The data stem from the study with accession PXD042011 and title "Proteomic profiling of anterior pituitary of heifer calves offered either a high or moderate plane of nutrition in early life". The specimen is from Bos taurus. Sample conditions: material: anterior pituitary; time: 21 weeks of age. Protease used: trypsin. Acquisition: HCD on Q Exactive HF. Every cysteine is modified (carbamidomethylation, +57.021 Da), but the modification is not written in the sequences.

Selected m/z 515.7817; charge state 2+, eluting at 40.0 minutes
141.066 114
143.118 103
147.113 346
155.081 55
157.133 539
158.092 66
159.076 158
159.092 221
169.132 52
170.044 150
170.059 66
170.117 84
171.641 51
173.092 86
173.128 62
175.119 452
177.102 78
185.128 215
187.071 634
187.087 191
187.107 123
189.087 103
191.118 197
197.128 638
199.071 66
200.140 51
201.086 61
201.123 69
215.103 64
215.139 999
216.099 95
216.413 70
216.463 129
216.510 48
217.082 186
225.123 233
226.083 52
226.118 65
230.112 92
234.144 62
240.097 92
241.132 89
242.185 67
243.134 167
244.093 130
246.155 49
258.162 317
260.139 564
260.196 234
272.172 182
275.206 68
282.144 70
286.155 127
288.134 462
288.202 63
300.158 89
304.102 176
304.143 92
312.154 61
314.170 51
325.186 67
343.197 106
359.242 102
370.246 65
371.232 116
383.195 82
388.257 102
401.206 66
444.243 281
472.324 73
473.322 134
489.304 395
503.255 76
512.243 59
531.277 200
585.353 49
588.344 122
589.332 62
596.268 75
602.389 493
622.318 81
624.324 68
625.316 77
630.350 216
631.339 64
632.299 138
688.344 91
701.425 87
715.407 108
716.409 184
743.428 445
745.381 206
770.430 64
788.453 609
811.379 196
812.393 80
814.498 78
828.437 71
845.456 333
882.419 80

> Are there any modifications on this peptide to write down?
No, there is none to report.

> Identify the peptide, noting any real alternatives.
TWIVSPAEK [0.98]

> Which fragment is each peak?
y1+ 147.11, imm(W) 159.09, a2+ 260.14, b2+ 288.13, y4+ 444.24, y5+ 531.28, y6+ 630.35, y7+ 743.43

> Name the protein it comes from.
Epidermal growth factor receptor substrate 15 (EPS15, A0AAA9T353), residues 231 to 239.

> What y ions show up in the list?
y1, y4, y5, y6 and y7.

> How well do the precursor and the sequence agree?
Error -0.6 ppm vs. calculated m/z 515.7820.

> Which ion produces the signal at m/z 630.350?
mz=630.350; ion=y6+; description=the last 6 residues (VSPAEK), charge 1+